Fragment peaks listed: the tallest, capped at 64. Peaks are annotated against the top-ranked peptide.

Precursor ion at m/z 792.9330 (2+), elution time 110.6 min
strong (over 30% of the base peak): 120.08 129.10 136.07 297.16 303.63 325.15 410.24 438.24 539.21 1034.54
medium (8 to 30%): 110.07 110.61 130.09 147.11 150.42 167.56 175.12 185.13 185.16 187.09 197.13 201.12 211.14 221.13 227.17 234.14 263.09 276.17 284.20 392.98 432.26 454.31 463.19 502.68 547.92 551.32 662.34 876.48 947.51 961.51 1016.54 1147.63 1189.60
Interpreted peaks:
* 175.12 = y1
* 276.17 = y2
* 432.26 = y4
* 662.34 = y6
* 876.48 = y8
* 947.51 = y9
* 1034.54 = y10
* 1147.63 = y11
* 325.15 = b3
* 438.24 = b4
* 551.32 = b5
* 1016.54 = y10-H2O
* 297.16 = a3
* 410.24 = a4
* 201.12 = internal-LS
* 227.17 = internal-LL
Top hit: (-17.03)-QNVLLSATLTEGVTR
Confidence in the match: secure, 99%
Chemical formula: C68H117N19O24
Share of listed intensity explained: 50%
Backbone bonds with an ion: 9 of 14
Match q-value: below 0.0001

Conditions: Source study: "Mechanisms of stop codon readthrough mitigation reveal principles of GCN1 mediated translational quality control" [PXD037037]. The study's record names Caenorhabditis elegans and Homo sapiens. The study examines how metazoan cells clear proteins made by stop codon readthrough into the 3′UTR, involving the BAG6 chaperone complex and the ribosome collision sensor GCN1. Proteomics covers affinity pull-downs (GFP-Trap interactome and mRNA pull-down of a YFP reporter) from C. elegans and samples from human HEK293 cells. Protease: trypsin. MS/MS on Q Exactive HF, fragmentation by HCD.